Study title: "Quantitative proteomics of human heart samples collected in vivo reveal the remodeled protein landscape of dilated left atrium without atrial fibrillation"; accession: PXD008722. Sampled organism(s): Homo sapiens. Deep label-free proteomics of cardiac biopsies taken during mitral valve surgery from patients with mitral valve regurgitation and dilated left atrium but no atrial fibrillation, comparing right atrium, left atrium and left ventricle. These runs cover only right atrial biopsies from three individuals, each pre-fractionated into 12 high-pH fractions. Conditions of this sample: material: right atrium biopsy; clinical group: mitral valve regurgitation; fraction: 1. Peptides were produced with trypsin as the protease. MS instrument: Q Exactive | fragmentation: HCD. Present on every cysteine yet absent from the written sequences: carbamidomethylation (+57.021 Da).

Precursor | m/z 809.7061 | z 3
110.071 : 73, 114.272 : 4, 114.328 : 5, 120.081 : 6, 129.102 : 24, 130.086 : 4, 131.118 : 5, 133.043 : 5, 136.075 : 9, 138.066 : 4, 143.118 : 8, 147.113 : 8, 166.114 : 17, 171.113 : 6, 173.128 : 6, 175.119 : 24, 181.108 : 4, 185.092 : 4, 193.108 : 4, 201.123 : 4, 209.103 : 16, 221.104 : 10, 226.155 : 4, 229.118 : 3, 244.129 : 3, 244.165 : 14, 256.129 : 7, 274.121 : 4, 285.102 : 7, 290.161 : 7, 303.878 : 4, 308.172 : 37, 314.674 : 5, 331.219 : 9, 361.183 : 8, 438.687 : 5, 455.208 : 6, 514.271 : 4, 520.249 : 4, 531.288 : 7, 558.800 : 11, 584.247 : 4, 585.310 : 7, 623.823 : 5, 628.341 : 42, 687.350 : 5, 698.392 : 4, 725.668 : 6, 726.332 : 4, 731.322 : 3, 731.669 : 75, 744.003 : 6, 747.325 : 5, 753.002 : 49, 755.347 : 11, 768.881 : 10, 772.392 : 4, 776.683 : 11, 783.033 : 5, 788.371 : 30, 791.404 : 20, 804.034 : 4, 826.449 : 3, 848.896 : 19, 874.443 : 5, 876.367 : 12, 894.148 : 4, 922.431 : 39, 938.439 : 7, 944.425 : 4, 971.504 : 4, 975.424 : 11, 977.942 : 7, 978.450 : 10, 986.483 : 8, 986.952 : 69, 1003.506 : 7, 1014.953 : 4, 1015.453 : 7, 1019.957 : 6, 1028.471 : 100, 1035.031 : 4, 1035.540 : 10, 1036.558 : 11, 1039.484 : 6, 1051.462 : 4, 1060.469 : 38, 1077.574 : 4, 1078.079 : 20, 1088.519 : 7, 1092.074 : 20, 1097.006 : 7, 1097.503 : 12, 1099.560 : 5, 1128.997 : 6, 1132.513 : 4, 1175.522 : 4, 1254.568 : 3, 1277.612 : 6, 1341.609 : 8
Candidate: VAHM(ox)EFCYQELCQLAAERR (prob. 99%)
Mods: oxidation on M4 | Elemental formula: C102H159N31O32S3 | Share of listed intensity explained: 58% | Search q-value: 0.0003 | Protein match: Spectrin beta chain, non-erythrocytic 1 (SPTBN1, Q01082) | Location: 613-631 | Species: Homo sapiens | Precursor neutral mass: 2426.096 Da | Order not shown by the fragments: Q9-E10, C12-E17
Fragment ions:
mz,ion
175.119,y1
331.219,y2
166.114,y2^2
1003.506,y8
558.800,y9^2
687.350,y11^2
768.881,y12^2
848.896,y13^2
922.431,y14^2
986.952,y15^2
1060.469,y16^2
1128.997,y17^2
753.002,y17^3
776.683,y18^3
171.113,b2
308.172,b3
455.208,b4
584.247,b5
731.322,b6
514.271,y4-NH3
585.310,y5-NH3
698.392,y6-NH3
826.449,y7-NH3
986.483,y8-NH3
1099.560,y9-NH3
977.942,y15-H2O^2
1028.471,y16-CH4SO^2
1051.462,y16-H2O^2
1097.006,y17-CH4SO^2
290.161,b3-H2O
520.249,b5-CH4SO
975.424,b16-H2O^2
143.118,a2
788.371,prec-CH4SO^3
804.034,prec-NH3^3
110.071,Imm-H
120.081,Imm-F
133.043,Imm-C(cam)
136.075,Imm-Y
978.450,y15-H2O^2 13C
1097.503,y17-CH4SO^2 13C